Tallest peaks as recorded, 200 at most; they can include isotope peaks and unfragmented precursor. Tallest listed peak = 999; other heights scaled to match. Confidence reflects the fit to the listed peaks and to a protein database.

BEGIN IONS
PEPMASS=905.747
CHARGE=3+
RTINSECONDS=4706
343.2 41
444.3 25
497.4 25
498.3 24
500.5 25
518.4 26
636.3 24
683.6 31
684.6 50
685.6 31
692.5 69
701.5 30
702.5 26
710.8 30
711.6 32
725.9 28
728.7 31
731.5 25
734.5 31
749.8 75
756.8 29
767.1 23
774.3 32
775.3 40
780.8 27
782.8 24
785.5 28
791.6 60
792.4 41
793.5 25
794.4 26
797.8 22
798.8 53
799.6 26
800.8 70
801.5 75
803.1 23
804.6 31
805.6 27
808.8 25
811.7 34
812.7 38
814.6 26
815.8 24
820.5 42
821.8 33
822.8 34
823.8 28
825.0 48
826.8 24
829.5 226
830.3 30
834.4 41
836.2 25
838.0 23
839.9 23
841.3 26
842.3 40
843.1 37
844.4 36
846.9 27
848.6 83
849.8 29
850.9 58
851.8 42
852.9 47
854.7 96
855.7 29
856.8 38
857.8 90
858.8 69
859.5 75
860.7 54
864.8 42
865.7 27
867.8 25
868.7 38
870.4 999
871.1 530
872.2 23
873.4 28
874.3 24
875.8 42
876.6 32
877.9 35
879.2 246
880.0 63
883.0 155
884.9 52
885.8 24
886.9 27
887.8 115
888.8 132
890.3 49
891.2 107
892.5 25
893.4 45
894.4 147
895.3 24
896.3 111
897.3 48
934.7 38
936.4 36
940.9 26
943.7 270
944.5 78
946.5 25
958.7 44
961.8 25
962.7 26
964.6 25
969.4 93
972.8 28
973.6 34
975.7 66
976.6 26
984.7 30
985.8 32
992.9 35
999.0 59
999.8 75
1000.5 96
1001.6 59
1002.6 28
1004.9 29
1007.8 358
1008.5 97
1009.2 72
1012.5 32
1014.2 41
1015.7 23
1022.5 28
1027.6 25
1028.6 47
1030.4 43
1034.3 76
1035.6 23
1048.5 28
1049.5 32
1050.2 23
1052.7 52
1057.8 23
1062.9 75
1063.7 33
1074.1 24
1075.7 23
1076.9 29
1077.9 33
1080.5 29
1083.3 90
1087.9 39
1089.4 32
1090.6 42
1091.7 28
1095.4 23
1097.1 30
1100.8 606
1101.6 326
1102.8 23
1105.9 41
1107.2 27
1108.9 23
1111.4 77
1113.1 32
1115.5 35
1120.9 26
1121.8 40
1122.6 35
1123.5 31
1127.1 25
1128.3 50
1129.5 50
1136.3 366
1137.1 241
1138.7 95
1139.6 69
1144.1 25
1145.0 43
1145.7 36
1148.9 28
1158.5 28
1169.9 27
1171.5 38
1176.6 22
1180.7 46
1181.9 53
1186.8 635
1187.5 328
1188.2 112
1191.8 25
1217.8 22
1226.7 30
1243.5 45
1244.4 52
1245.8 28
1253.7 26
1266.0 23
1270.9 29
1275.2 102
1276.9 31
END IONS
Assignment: NDITAWQEC[Carbamidomethyl]VN[Deamidated]NSMAQLEHQAVR
Conf.: 40%
Other possibilities: NDITAWQEC[Carbamidomethyl]VNNSMAQ[Deamidated]LEHQAVR, 25%; NDITAWQEC[Carbamidomethyl]VNN[Deamidated]SMAQLEHQAVR, 20%; NDITAWQEC[Carbamidomethyl]VNNSMAQLEHQ[Deamidated]AVR, 5%
The site of the modification is ambiguous.
Peak annotations for the first candidate: 829.5 (b_7) | 830.3 (b_7 M+1) | 870.4 (y_15-H2O^2+) | 879.2 (y_15^2+) | 943.7 (y_16^2+) | 1007.8 (y_17^2+) | 1100.8 (y_18^2+) | 1136.3 (y_19^2+) | 1186.8 (y_20^2+)

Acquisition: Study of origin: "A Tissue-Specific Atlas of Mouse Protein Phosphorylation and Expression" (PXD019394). The sample is from Mus musculus. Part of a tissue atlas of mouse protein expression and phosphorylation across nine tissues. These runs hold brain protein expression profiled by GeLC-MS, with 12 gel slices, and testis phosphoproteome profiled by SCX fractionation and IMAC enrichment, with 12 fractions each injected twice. Conditions of this sample: run type: fraction series; material: brain; extract: whole proteome, in-gel tryptic digest; fraction: 10. Enzymatic digestion was performed using trypsin. Note that the data were acquired on LTQ Orbitrap with CID fragmentation. Fragments were measured at unit resolution, so match them within 0.5 m/z.